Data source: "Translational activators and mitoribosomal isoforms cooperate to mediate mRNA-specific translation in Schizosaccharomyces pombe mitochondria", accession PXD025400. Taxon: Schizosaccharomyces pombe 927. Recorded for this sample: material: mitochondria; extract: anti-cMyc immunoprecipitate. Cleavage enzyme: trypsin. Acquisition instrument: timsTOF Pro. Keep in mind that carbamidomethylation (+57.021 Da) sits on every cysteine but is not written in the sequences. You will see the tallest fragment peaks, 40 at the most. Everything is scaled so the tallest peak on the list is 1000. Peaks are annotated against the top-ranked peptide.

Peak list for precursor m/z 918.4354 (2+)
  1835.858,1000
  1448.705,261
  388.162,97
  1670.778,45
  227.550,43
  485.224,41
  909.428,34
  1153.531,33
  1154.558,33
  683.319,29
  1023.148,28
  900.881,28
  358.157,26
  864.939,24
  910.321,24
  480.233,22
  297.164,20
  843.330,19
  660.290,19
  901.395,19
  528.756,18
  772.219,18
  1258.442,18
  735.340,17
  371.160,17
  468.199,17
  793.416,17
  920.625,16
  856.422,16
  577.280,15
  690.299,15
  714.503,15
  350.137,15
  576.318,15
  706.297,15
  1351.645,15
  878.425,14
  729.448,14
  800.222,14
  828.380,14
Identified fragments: 480.233 -> y8++ | 528.756 -> y9++ | 1153.531 -> y10 | 577.280 -> y10++ | 1351.645 -> y12 | 1448.705 -> y13 | 388.162 -> b3 | 683.319 -> b6 | 828.380 -> y15-NH3++ | 1670.778 -> b15-H2O | 909.428 -> p-H2O++ | 1835.858 -> p
Ranking: {"YSHPPTPPPEQVRSDE": "90%"}
PTMs: none
Chemical formula: C80H118N22O28
Mass error: +4.2 ppm
Intensity explained: 73%
Bonds covered: 5 of 15
Precursor neutral mass: 1834.856 Da
Stretches of unproven order: Y1-H3, P5-T6, P9-E16